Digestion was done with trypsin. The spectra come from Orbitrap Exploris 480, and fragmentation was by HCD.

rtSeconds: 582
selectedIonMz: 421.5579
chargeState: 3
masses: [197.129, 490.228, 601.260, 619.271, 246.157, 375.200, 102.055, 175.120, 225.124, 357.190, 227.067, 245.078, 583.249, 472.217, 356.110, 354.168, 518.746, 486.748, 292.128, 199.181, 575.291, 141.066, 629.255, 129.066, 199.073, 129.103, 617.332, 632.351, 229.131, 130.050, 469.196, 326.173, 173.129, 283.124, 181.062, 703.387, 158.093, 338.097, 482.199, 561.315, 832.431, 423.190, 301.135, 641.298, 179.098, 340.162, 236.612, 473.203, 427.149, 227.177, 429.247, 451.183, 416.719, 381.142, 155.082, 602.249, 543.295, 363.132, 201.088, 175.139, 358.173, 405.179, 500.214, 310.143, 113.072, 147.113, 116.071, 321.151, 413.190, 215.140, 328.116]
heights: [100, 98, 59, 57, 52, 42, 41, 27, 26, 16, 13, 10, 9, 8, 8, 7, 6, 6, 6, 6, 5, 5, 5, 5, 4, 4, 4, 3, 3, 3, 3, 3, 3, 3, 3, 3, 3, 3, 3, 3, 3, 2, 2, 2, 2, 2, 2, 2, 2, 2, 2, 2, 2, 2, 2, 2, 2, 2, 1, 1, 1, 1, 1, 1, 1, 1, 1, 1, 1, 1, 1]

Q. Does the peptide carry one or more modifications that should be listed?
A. Yes. Present: oxidation on M4.

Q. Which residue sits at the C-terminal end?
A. It is arginine (R).

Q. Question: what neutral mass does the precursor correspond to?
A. Taking the proton mass 1.00728 off the m/z and then multiplying by 3 gives 1261.652 Da.

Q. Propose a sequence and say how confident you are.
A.
  ILGM(ox)EAAGKNSR, high

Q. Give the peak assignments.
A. {"175.12": "y1 +R", "561.32": "y5", "632.35": "y6 +A", "703.39": "y7 +A", "832.43": "y8 +E", "416.72": "y8²⁺", "518.75": "y10²⁺ +GM(ox)", "575.29": "y11²⁺ +L", "227.18": "b2 +IL", "158.09": "y1-NH3", "486.75": "y10-CH4SO²⁺", "199.18": "a2", "102.06": "Imm-E"}

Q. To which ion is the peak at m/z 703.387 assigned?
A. The signal at m/z 703.387 corresponds to y7, namely the last 7 residues (AAGKNSR), charge 1+.

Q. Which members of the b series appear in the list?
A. b2.

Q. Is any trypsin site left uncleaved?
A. 1 (after K9).